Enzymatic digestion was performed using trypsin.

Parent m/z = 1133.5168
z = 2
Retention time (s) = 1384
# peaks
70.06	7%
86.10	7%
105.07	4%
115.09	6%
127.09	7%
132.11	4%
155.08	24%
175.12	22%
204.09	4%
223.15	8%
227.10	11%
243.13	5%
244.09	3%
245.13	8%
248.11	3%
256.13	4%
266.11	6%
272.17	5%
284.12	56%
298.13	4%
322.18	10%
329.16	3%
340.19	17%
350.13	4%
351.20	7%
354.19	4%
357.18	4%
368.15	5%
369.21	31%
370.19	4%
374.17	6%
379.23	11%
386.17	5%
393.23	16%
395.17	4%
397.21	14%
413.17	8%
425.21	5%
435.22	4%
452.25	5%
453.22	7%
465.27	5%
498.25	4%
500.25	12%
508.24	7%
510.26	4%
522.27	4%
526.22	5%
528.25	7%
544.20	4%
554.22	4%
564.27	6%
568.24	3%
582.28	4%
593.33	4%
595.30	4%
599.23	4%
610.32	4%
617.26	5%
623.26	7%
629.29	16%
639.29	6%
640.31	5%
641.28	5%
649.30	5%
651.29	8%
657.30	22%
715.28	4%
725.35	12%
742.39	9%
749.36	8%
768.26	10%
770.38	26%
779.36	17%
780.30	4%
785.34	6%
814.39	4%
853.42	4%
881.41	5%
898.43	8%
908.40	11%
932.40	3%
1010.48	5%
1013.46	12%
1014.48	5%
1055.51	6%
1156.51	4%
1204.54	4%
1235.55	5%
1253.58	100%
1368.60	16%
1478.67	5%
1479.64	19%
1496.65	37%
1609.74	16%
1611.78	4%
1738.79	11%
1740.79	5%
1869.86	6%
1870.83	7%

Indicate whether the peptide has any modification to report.
Modifications to report: none.

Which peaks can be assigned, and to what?
mz,ion
175.12,y1 +R
322.18,y2 +F
393.23,y3 +A
522.27,y4 +E
651.29,y5 +E
779.36,y6 +Q
908.40,y7 +E
1055.51,y8 +F
1156.51,y9 +T
1253.58,y10 +P
1368.60,y11 +D
1496.65,y12 +Q
1609.74,y13 +I
1738.79,y14 +E
1869.86,y15 +M
155.08,b2 +GP
284.12,b3 +E
397.21,b4 +I
528.25,b5 +M
657.30,b6 +E
770.38,b7 +I
898.43,b8 +Q
1013.46,b9 +D
1235.55,y10-H2O
1478.67,y12-H2O
1479.64,y12-NH3
266.11,b3-H2O
639.29,b6-H2O
881.41,b8-NH3
127.09,a2
256.13,a3
369.21,a4
500.25,a5
629.29,a6
227.10,internal-PE
243.13,internal-EI
244.09,internal-QD
245.13,internal-IM
340.19,internal-PEI
357.18,internal-IQD
374.17,internal-EIM
70.06,immonium P
86.10,immonium L/I
1014.48,b9 M+1

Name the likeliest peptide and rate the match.
GPEIMEIQDPTFEQEEAFR
Assignment confidence: 99%
Other contenders: none found

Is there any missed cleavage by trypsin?
No missed sites.

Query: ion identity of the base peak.
The peak at m/z 1253.58 is y10: the last 10 residues (PTFEQEEAFR), charge 1+.

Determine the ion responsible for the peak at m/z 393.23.
What appears at m/z 393.23 is y3, namely the last 3 residues (AFR), charge 1+.